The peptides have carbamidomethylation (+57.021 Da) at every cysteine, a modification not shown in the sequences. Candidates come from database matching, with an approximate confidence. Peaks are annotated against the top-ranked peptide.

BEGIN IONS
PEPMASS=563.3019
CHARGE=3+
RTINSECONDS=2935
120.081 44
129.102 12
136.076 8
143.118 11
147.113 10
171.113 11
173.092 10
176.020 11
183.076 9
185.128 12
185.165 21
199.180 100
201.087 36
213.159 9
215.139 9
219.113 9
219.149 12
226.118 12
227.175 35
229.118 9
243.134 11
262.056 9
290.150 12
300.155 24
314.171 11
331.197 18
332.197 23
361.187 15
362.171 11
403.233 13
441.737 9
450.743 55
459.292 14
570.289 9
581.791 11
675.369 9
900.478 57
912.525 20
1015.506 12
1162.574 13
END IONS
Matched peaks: 120.081: immonium F, 129.102: y1-H2O, 143.118: internal-AV-CO, 147.113: y1, 171.113: internal-AV, 173.092: internal-EA-CO, 183.076: internal-EA-H2O, 199.180: a2, 201.087: internal-EA, 215.139: internal-IE-CO, 226.118: internal-PQ, 227.175: b2, 243.134: internal-IE, 300.155: internal-EAV, 314.171: y3-NH3, 331.197: y3, 362.171: internal-VFD, 441.737: y8-H2O^2, 450.743: y8^2, 459.292: y4, 570.289: internal-PQTDK, 581.791: y10^2, 675.369: y6, 900.478: y8, 1015.506: y9, 1162.574: y10
Top hit: IIEAVFDPQTDKPSK 0.99
Modifications: none; Formula: C76H122N18O25; Calculated monoisotopic mass: 1686.8829 Da; Mass error: +0.6 ppm; Source protein: Actin-related protein 2/3 complex subunit 3 (PLOB_00011272, A0ABN8NBY6); Residues: 142-156; Species: Porites lobata; Neutral mass: 1686.884 Da; Order not fixed by the main ion series: E3-V5, P8-Q9, T10-D11, P13-S14

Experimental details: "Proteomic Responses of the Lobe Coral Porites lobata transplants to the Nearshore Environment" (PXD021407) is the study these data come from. The sample analysed here came from Porites lobata. The sample: material: coral fragment; extract: host S9 post-mitochondrial protein fraction, tryptic digest. The protease used was trypsin. Instrument: Q Exactive; fragmentation: HCD.